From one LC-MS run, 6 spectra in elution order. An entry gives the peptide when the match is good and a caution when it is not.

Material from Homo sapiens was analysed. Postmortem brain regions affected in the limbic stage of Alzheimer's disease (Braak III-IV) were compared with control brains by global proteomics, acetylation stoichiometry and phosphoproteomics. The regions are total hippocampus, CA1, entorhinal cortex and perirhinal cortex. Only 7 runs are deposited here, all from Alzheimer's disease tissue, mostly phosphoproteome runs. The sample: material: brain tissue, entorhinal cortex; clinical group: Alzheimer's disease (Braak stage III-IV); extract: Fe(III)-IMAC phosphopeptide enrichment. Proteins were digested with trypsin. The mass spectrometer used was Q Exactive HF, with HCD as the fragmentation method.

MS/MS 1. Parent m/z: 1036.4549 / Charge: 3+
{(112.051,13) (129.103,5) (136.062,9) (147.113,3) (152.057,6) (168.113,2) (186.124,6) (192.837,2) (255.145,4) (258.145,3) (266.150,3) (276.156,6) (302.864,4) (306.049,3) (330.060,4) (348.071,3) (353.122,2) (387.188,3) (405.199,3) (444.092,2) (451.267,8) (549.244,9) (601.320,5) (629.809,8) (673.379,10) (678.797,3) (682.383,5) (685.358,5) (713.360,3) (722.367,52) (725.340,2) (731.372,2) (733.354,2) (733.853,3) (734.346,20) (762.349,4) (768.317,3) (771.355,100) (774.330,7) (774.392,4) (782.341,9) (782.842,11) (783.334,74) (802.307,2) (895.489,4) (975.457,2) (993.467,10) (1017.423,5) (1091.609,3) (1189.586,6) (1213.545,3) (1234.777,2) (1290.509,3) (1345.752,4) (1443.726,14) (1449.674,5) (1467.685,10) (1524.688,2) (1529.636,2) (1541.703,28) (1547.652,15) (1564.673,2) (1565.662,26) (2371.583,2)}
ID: SGNLWIIHPFMNHQNNNLT(ph)DFEEEK
Match confidence: 35%
Other candidates: something else (65%)
Annotated peaks: y1-H2O at 129.103; y1 at 147.113; y2-H2O at 258.145; y2 at 276.156; y3-H2O at 387.188; y3 at 405.199; b13²⁺ at 774.392

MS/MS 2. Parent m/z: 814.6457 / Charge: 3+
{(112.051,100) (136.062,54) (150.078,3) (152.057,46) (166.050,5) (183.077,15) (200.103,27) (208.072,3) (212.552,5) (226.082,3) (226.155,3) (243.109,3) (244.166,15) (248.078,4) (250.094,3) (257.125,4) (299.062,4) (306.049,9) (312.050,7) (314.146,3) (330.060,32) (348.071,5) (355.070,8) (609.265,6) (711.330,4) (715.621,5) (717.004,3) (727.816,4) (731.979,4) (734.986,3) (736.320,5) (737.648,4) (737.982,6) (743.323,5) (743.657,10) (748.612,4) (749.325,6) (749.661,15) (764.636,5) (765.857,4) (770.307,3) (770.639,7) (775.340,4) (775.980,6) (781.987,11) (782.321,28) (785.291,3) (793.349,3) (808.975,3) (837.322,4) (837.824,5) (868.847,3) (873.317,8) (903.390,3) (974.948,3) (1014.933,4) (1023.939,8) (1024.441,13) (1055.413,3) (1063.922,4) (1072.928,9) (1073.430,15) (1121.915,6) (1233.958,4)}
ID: AQGGQTQS(ph)PTKSHT(ph)PS(ph)PTS(ph)PK
Match confidence: 30%
Other candidates: AQGGQTQS(ph)PTKS(ph)HTPS(ph)PTS(ph)PK (25%); AQGGQTQSPTKS(ph)HT(ph)PS(ph)PTS(ph)PK (15%); something else (30%)
Too few site-determining ions to place the modification firmly.
Annotated peaks, taking the likeliest candidate: b2-NH3 at 183.077; b2 at 200.103; y2-H2O at 226.155; y2 at 244.166; b3 at 257.125; b4 at 314.146; y5 at 609.265; b14-H3PO4²⁺ at 736.320; y7-H3PO4 at 775.340; precursor-H3PO4³⁺ at 781.987; precursor-H3PO4³⁺+i at 782.321; precursor-NH3³⁺ at 808.975; y14-H3PO4²⁺ at 837.322; y14-H3PO4²⁺+i at 837.824; y7 at 873.317; y19-H3PO4²⁺ at 1072.928; y19-H3PO4²⁺+i at 1073.430; y19²⁺ at 1121.915

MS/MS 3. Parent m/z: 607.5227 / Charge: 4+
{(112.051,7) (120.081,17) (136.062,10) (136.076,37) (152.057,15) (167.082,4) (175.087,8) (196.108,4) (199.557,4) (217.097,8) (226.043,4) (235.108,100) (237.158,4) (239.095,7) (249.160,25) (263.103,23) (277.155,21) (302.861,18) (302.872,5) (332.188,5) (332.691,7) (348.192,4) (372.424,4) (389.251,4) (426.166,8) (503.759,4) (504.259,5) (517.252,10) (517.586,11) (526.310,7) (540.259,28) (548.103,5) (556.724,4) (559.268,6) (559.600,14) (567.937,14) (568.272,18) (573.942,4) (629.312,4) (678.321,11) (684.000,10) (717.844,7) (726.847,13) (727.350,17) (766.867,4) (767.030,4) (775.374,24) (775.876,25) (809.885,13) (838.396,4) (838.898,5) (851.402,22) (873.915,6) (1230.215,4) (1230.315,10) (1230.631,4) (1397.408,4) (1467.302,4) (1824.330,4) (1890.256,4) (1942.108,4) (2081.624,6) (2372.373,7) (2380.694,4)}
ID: DFYLATS(ph)PPDSFLDDHHLTR
Match confidence: 98%
Chemical formula: C106H152N27O37P; Precursor error: +1.5 ppm; Matched intensity: 56%
Annotated peaks: Imm-F at 120.081; Imm-Y at 136.076; a2 at 235.108; int YL-CO at 249.160; b2 at 263.103; int YL at 277.155; y5²⁺ at 332.188; int YLA at 348.192; y3 at 389.251; b3 at 426.166; y8²⁺ at 503.759; y8²⁺+i at 504.259; y13³⁺ at 517.252; y13³⁺+i at 517.586; y4 at 526.310; y11²⁺ at 678.321; y12-H2O²⁺ at 717.844; y12²⁺ at 726.847; y12²⁺+i at 727.350; y13-NH3²⁺ at 766.867; y13²⁺ at 775.374; y13²⁺+i at 775.876; y14-H3PO4²⁺ at 809.885

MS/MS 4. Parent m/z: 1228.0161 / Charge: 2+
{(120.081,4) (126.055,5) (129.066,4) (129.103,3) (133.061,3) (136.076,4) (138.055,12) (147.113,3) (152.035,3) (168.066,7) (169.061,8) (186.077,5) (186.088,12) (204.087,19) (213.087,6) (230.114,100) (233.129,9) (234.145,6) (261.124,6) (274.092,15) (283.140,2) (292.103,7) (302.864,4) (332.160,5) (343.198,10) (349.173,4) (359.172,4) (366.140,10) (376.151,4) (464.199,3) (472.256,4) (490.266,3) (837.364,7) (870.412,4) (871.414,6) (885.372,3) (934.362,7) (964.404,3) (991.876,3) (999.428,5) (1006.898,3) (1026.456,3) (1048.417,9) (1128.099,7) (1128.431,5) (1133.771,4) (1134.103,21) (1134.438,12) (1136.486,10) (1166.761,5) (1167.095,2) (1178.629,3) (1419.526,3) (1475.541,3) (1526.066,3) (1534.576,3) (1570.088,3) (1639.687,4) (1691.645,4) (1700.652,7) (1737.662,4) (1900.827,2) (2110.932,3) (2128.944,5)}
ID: LDPYDSSEDDKEYVGFAT(ph)LPN
Match confidence: 40%
Other candidates: LDPYDSS(ph)EDDKEYVGFATLPN (5%); LDPYDS(ph)SEDDKEYVGFATLPN (5%); something else (50%)
Too few site-determining ions to place the modification firmly.
Annotated peaks, taking the likeliest candidate: Imm-F at 120.081; y1 at 133.061; Imm-Y at 136.076; y2-NH3 at 213.087; y2 at 230.114; y3 at 343.198; int AT(ph)L at 366.140; int DPY at 376.151; b18-NH3²⁺ at 1048.417; b14-NH3 at 1639.687; y19-H3PO4 at 2128.944

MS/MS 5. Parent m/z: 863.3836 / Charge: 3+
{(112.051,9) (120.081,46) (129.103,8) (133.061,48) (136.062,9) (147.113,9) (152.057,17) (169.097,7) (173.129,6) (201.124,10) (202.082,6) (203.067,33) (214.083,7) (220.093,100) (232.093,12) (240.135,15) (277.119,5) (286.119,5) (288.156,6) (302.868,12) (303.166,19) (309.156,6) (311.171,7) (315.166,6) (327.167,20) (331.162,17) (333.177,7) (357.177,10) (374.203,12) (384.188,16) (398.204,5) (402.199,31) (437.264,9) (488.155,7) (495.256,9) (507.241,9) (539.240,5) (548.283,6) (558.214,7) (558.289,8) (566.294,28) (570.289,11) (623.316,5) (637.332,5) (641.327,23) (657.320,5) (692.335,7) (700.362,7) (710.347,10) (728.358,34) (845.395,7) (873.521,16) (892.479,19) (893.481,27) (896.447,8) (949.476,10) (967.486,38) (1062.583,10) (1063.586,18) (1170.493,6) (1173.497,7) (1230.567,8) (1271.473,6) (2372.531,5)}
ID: SSGVAPAASPAAPS(ph)PGSSGGGGFFSSLSN
Match confidence: 50%
Other candidates: SSGVAPAASPAAPSPGSS(ph)GGGGFFSSLSN (20%); SSGVAPAASPAAPSPGS(ph)SGGGGFFSSLSN (15%)
Too few site-determining ions to place the modification firmly.
Annotated peaks, taking the likeliest candidate: Imm-F at 120.081; y1 at 133.061; int AP at 169.097; int SL-CO at 173.129; int SL at 201.124; y2-H2O at 202.082; y2-NH3 at 203.067; b3-H2O at 214.083; y2 at 220.093; b3 at 232.093; int APA at 240.135; int SSL at 288.156; a4 at 303.166; int APAA at 311.171; y3-H2O at 315.166; int PAAS at 327.167; b4 at 331.162; y3 at 333.177; a5 at 374.203; b5-H2O at 384.188; b5 at 402.199; int PAASPA at 495.256; y5 at 507.241; b7 at 570.289; b8-H2O at 623.316; b8 at 641.327; a9 at 700.362; b9-H2O at 710.347; b9 at 728.358; b11 at 896.447; b12-H2O at 949.476; b12 at 967.486

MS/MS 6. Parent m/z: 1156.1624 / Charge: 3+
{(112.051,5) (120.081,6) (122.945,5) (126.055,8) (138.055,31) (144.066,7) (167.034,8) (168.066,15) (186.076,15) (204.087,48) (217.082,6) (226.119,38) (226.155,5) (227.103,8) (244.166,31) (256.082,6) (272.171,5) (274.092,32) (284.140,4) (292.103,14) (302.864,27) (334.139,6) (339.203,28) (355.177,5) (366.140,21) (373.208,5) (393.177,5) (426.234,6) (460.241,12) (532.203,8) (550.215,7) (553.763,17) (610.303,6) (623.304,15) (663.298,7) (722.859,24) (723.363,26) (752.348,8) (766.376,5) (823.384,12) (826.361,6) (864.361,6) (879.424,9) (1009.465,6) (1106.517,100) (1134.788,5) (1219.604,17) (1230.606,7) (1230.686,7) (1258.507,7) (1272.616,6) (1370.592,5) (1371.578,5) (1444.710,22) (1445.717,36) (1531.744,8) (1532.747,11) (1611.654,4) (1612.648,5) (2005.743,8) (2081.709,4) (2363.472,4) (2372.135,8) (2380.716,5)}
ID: SEGFELYNNSTQN(deam)GS(ph)PESPQLPWAEYSEPK
Match confidence: 60%
Other candidates: SEGFELYNN(deam)STQNGS(ph)PESPQLPWAEYSEPK (15%); SEGFELYN(deam)NSTQNGS(ph)PESPQLPWAEYSEPK (10%); something else (15%)
Annotated peaks, taking the likeliest candidate: Imm-F at 120.081; b2 at 217.082; int PQ at 226.119; y2-H2O at 226.155; int PE at 227.103; y2 at 244.166; int PW at 284.140; int EGF at 334.139; int PQL at 339.203; int PWA at 355.177; y3 at 373.208; int SPQL at 426.234; y4 at 460.241; b5-H2O at 532.203; b5 at 550.215; y9²⁺ at 553.763; y10²⁺ at 610.303; y5 at 623.304; b6 at 663.298; y12²⁺ at 722.859; y12²⁺+i at 723.363; y6 at 752.348; y13²⁺ at 766.376; y7 at 823.384; b7 at 826.361; y15²⁺ at 879.424; y8 at 1009.465; y9 at 1106.517; y10 at 1219.604; b12 at 1370.592; y12 at 1444.710; y12+i at 1445.717; y13 at 1531.744; y13+i at 1532.747; b15-H3PO4 at 1611.654; b15-H3PO4+i at 1612.648; b18-NH3 at 2005.743